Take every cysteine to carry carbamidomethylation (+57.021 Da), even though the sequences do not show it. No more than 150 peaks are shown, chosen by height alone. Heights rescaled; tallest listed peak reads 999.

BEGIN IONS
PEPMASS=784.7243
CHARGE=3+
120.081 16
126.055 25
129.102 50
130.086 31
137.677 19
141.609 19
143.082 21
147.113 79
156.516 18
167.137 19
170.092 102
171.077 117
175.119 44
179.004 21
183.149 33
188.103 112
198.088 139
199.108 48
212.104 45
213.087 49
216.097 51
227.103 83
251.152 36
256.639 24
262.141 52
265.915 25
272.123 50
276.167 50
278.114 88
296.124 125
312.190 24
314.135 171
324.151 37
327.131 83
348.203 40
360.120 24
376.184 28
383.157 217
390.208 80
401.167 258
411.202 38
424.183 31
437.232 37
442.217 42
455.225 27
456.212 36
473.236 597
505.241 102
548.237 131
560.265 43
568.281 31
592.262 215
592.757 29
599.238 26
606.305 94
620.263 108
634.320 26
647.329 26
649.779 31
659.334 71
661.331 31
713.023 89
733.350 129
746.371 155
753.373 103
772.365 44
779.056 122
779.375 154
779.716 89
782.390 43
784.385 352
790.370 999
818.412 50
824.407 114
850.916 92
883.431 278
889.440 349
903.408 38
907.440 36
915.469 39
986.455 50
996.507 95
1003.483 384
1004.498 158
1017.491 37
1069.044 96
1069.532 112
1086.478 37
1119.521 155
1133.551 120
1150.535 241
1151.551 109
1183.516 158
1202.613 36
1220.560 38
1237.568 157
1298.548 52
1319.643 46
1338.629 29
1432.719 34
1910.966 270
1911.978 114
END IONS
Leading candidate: QSPEPIHMLWHIHSSVPNDK
Confidence in the match: confident, 99%
Elemental formula: C105H158N30O30S; Share of listed intensity explained: 34%; Bond coverage: 15 of 19; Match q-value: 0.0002; Protein: Uncharacterized protein LOC113508006 isoform X1 (LOC113508006, A0A7E5X249); Location: 128-147; Protein's organism: Trichoplusia ni; Residues whose order the peaks leave open: Q1-S2, P3-E4, P5-I6, S15-V16
Identified fragments: y1+ +K (147.113), y2+ +D (262.141), y3+ +N (376.184), y4+ +P (473.236), y6+ +SV (659.334), y7+ +S (746.371), y8+ +H (883.431), y8++ (442.217), y9+ +I (996.507), y10+ +H (1133.551), y11+ +W (1319.643), y12+ +L (1432.719), y13++ +M (782.390), y14++ +H (850.916), y16+ +PI (1910.966), y18++ +PE (1069.044), y18+++ (713.023), b2+ +QS (216.097), y1-H2O+ (129.102), y1-NH3+ (130.086), y4-H2O+ (455.225), y4-NH3+ (456.212), b2-H2O+ (198.088), b3-NH3+ (296.124), b4-H2O+ (424.183), b6-H2O+ (634.320), b7-NH3+ (772.365), b8-NH3+ (903.408), b11-H2O+ (1338.629), a2+ (188.103), precursor-NH3+++ (779.056), internal SPE (314.135), internal PND (327.131), internal PIH (348.203), internal LWH (437.232), y16+ iso1 (1911.978)

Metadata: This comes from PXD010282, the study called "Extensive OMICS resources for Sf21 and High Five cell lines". Species listed for the study: Spodoptera frugiperda and Trichoplusia ni. Recorded for this sample: strain: High Five; material: cells; extract: tryptic peptides, high pH reversed-phase prefractionated; method: MaxQuant Andromeda peak list, HCD FTMS. The protease used was trypsin. Peaks come from MaxQuant's processed lists, in which most multiply charged fragments are given as 1+.